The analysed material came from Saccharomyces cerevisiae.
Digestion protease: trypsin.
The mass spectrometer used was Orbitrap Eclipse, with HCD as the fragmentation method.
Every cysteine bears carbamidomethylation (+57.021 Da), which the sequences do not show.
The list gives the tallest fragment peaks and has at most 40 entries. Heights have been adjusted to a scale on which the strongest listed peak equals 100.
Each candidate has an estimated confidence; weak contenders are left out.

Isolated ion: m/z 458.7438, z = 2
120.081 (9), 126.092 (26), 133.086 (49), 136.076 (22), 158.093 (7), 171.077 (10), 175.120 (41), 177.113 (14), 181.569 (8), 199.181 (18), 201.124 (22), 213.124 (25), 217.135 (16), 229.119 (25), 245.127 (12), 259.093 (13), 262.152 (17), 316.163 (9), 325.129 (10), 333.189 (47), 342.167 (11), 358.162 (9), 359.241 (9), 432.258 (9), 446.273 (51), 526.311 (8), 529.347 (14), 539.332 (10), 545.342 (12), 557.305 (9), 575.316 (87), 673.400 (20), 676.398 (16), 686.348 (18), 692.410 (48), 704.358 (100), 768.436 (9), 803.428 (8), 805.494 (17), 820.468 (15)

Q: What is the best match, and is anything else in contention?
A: [Acetyl]-AVEEIASR - firm

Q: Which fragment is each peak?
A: y1-17 at 158.09, y1 at 175.12, int. VE-28 at 201.12, b2 at 213.12, int. VE at 229.12, y2-17 at 245.13, int. EE at 259.09, y2 at 262.15, y3-17 at 316.16, y3 at 333.19, b3 at 342.17, int. VEE at 358.16, y4 at 446.27, y5-18 at 557.31, y5 at 575.32, y6-18 at 686.35, y6 at 704.36, y7 at 803.43